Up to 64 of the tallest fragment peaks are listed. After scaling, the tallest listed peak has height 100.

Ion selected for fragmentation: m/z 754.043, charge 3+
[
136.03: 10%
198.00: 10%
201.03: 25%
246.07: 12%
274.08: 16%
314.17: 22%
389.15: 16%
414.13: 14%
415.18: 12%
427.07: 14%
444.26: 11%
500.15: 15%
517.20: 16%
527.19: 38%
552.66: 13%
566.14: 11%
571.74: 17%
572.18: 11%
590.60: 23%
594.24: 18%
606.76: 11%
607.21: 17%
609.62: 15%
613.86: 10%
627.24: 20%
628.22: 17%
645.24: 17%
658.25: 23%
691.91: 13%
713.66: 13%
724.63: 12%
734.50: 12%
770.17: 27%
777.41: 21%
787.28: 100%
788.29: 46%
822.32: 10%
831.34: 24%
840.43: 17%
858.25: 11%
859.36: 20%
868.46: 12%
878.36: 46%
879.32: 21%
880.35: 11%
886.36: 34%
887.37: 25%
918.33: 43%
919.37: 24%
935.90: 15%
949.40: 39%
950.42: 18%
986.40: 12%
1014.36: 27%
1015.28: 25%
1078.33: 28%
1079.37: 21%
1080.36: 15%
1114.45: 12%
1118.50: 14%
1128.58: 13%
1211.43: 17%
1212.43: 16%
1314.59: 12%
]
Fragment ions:
y3 389.15
b3 414.13
y4-17 500.15
y4 517.20
b4 527.19
b9^2 571.74
y5-18 627.24
y5 645.24
b5 658.25
b6 787.28
b6 13C 788.29
y6 831.34
b7 886.36
b7 13C 887.37
y7 918.33
y7 13C 919.37
a8 986.40
b8 1014.36
y9 1118.50
Rank 1: RQEIMEVQQSISWQQNQK
Posterior probability: 99%
Formula: C95H154N30O32S; Explained intensity: 41%; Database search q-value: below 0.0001; Source protein: Ribosomal protein uS12 methylthiotransferase RimO (rimO, Q10Y85); Protein's organism: Trichodesmium erythraeum; Precursor neutral mass: 2259.107 Da; Residues the ladder does not order: R1-E3, S10-I11, N16-K18

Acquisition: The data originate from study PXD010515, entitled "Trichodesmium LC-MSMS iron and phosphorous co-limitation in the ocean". The sample was prepared from Trichodesmium erythraeum IMS101. Recorded for this sample: strain: IMS101. Proteins were subjected to digestion with trypsin. MS/MS acquired on Orbitrap Fusion. Low-resolution MS/MS; allow 0.5 m/z on fragment masses.